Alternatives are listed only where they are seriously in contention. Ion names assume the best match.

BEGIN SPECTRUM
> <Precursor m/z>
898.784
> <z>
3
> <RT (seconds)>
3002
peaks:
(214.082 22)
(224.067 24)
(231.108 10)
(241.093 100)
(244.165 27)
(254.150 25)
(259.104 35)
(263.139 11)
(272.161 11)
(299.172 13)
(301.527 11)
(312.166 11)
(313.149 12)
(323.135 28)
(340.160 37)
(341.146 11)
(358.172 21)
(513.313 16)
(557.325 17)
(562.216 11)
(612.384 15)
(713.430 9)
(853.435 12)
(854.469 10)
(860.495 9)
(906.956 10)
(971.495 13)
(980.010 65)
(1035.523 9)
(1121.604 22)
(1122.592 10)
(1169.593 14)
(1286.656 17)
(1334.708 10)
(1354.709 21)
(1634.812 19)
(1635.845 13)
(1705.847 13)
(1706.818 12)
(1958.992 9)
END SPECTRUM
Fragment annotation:
557.33: y5
713.43: y6
860.50: y7
1121.60: y9
1334.71: y11
1634.81: y14
1705.85: y15
853.44: y15 2+
1958.99: y18
980.01: y18 2+
259.10: b2
358.17: b3
971.50: y18-NH3 2+
1035.52: y19-NH3 2+
241.09: b2-H2O
340.16: b3-H2O
341.15: b3-NH3
231.11: a2
254.15: internal PGV
263.14: internal VY
313.15: internal SQP
Putative IDs:
#1 (cam)-NSVYSQPGVAGNENVNFFRPVVDK, 40%

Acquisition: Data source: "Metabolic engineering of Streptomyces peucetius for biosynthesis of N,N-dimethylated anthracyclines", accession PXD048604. The origin of the sample is Streptomyces peucetius subsp. caesius. Biomass lysed in SDS buffer, chloroform-methanol precipitation, RapiGest, DTT/iodoacetamide, trypsin digestion, StageTip C18 desalting; nanoLC (HSS T3 C18) on Q Exactive HF, positive DDA, MaxQuant LFQ. Protease for the digest: trypsin. Run on Q Exactive HF, fragmented with HCD.